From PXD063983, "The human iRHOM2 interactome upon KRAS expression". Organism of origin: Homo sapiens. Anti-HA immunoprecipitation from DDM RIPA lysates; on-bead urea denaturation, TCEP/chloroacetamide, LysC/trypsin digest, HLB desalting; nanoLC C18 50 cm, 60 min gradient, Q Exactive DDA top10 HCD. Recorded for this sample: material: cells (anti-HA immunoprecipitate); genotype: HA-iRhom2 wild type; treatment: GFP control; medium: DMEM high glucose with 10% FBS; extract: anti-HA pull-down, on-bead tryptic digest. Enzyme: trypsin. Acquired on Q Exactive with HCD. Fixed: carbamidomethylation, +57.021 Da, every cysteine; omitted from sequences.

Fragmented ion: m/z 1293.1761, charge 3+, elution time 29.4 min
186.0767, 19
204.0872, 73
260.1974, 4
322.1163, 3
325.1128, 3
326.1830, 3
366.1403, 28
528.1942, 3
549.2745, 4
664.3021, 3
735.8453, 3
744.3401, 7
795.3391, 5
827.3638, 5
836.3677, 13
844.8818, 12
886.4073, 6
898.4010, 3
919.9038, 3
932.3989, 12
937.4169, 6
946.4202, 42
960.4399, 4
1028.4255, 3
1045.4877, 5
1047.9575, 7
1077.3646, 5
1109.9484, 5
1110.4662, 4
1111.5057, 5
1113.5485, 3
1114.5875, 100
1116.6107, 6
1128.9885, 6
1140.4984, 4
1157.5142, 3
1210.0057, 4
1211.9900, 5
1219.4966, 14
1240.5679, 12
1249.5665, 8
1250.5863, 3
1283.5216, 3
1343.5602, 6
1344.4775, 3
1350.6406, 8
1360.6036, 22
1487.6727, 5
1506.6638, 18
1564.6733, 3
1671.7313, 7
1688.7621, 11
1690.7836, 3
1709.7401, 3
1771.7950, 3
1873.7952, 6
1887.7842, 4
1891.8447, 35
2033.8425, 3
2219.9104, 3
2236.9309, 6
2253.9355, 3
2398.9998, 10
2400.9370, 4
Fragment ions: 186.0767 is oxonium HexNAc-H2O, 204.0872 is oxonium HexNAc, 260.1974 is y_2, 322.1163 is b_3-NH3, 366.1403 is oxonium HexHexNAc, 528.1942 is oxonium Hex2HexNAc, 549.2745 is y_4, 664.3021 is y_5, 744.3401 is y_12++, 795.3391 is y_6, 844.8818 is Y0++, 932.3989 is y_7, 946.4202 is Y1++, 1045.4877 is y_8, 1047.9575 is Y2++, 1128.9885 is Y3++, 1140.4984 is b_10, 1210.0057 is Y4++, 1249.5665 is y_10, 1350.6406 is y_11, 1487.6727 is y_12, 1688.7621 is Y0, 1891.8447 is Y1
Possible peptides:
- SN(+2188.74)HTGFLHMDCEIK (90%)
PTMs: an N-glycan of composition HexNAc2Hex11 on N2 | Formula: C153H245N23O88S2 | Matched intensity: 49% | Protein's organism: Homo sapiens | Neutral mass: 3876.506 Da